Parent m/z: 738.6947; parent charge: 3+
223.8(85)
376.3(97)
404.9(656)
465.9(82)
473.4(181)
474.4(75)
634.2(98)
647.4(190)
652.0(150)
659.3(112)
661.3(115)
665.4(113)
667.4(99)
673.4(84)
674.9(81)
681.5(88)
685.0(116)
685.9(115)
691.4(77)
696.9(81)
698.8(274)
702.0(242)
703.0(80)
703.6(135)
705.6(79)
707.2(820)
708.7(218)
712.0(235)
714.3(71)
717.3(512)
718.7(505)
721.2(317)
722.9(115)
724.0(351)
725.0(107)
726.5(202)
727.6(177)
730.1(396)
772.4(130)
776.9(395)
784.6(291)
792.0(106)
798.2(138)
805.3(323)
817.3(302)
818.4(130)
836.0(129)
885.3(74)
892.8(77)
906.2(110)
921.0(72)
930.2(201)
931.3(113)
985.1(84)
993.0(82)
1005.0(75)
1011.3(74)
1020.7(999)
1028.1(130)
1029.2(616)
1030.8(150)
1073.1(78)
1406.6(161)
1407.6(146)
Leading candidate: [TMT6plex]-SNTDAVIYVVDSC[Carbamidomethyl]DRDR (firm)
Mods: a TMT 6/10/11-plex tag on the N-terminus and carbamidomethylation on C13; Formula: C88[13C]4H149N26[15N]O34S; Mass error: +1.7 ppm; Intensity explained: 32%; Backbone bonds with an ion: 8 of 16; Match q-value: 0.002; Taxon: Homo sapiens; Precursor neutral mass: 2213.062 Da; Specificity: one end was not made by the enzyme; Order not fixed by the main ion series: S1-N2, T3-D4, A5-V6, Y8-D11, C13-D14, R15-D16
Ions assigned: y3 2+ at 223.8, y6 2+ at 404.9, b4 at 647.4, b11 2+ at 703.6, y5 at 721.2, y13 2+ at 784.6, b6 at 817.3, b6 13C at 818.4, b14 2+ at 885.3, y15 2+ at 892.8, y7-NH3 at 906.2, b7 at 930.2, b7 13C at 931.3, b16-H2O 2+ at 1011.3, b16 2+ at 1020.7, b11 at 1406.6, b11 13C at 1407.6

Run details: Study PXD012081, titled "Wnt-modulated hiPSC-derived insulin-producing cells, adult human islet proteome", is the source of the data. The analysed material came from Homo sapiens. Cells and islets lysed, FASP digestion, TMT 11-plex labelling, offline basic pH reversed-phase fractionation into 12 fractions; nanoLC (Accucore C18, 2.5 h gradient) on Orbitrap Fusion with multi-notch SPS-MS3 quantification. The sample: run type: fraction series; material: hiPSC-derived pancreatic endocrine cells and adult pancreatic islets (mixed in TMT pool); extract: basic pH reversed-phase peptide fraction. The enzyme used for digestion was trypsin. Instrument: Orbitrap Fusion (fragmentation by CID). MS2 resolution: low (0.5 m/z tolerance).